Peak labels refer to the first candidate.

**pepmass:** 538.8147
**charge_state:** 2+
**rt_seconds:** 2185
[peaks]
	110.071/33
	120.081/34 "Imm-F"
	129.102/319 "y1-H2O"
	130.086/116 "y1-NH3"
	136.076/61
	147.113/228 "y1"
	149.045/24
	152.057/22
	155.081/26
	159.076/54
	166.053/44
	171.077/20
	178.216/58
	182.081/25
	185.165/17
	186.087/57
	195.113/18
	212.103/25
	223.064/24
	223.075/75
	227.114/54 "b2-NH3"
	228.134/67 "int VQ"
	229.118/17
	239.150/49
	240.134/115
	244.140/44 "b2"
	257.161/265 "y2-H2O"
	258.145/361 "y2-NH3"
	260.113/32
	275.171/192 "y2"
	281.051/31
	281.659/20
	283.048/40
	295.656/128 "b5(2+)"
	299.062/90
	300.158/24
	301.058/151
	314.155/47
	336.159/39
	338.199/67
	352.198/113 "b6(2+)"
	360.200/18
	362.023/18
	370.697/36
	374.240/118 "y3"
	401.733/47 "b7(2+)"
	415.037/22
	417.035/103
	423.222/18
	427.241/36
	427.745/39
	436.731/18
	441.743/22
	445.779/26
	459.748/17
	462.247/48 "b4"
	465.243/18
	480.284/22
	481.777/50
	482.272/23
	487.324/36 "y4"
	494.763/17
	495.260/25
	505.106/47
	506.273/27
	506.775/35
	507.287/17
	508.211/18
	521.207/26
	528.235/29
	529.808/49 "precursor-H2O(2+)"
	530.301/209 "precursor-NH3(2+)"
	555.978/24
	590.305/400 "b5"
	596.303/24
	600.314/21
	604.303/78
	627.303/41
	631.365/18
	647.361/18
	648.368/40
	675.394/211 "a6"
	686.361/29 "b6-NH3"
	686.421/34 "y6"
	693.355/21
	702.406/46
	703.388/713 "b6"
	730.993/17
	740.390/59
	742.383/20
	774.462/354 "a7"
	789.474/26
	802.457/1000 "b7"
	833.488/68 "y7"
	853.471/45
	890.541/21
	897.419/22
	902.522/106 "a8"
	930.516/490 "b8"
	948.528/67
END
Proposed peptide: SRFAQIVQK
Confidence in the match: 0.99
Modifications: none | Mass error: +0.9 ppm | Intensity explained: 69% | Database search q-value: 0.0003 | Source protein: Mitochondrial import inner membrane translocase subunit Tim8 B (TIMM8B, Q9Y5J9) | Position in protein: 72-80 | Protein's organism: Homo sapiens | Measured neutral mass: 1075.615 Da | Order taken from the database: S1-R2

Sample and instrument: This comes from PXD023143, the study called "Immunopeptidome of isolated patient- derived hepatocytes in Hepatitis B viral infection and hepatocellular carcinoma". Taxon: Homo sapiens. Conditions of this sample: extract: HLA-I bound peptides (immunoprecipitation). Enzyme field: none; sample not digested. The measurements used Orbitrap Fusion Lumos as the mass spectrometer and HCD for fragmentation.